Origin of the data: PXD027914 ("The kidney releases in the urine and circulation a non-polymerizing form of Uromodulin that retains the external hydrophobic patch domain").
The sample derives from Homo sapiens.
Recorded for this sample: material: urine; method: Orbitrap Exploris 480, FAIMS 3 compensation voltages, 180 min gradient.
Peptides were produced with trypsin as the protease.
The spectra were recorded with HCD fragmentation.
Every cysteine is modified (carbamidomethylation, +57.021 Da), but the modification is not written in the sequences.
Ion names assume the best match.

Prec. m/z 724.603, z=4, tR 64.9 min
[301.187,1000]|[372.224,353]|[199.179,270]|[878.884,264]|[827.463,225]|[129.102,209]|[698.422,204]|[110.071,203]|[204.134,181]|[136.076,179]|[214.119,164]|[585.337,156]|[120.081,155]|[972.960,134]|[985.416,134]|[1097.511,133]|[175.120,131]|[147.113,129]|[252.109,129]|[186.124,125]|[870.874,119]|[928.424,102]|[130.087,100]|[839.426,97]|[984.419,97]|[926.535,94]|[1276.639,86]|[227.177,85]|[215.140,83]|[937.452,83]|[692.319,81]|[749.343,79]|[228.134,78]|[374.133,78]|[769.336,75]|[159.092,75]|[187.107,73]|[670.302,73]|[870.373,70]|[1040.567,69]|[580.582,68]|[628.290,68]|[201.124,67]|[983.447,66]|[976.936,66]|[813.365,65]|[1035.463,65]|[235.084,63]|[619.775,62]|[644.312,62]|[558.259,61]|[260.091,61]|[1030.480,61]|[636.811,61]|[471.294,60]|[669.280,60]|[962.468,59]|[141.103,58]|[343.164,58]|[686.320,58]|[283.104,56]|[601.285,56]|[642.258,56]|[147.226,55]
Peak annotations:
* 147.113 = y1 +K
* 204.134 = y2 +G
* 301.187 = y3 +P
* 372.224 = y4 +A
* 471.294 = y5 +V
* 585.337 = y6 +N
* 698.422 = y7 +I
* 827.463 = y8 +E
* 926.535 = y9 +V
* 1040.567 = y10 +N
* 252.109 = b2 +NH
* 769.336 = b6
* 984.419 = b8 +SQ
* 1097.511 = b9 +L
* 628.290 = b11^2 +TG
* 692.319 = b12^2 +Q
* 749.343 = b13^2 +N
* 878.884 = b16^2 +SGD
* 928.424 = b17^2 +V
* 129.102 = y1-18
* 130.087 = y1-17
* 186.124 = y2-18
* 187.107 = y2-17
* 235.084 = b2-17
* 619.775 = b11-17^2
* 870.373 = b16-17^2
* 976.936 = b18-17^2
* 214.119 = internal VN
* 215.140 = internal LT
* 228.134 = internal IN
* 260.091 = internal SGD
* 343.164 = internal NVE
* 374.133 = internal NSGD
* 110.071 = Imm-H
* 870.874 = b16-17^2+i
Best hit: NHKEEMSQLTGQNSGDVNVEINVAPGK - confident
Modified residues: none
Molecular formula: C119H195N37O45S
Calculated mass: 2894.3828 Da
Matched intensity: 67%
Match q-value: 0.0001
Taxon: Homo sapiens
Observed mass: 2894.383 Da
Residues the ladder does not order: N1-H2, K3-M6, S7-Q8, T10-G11, S14-D16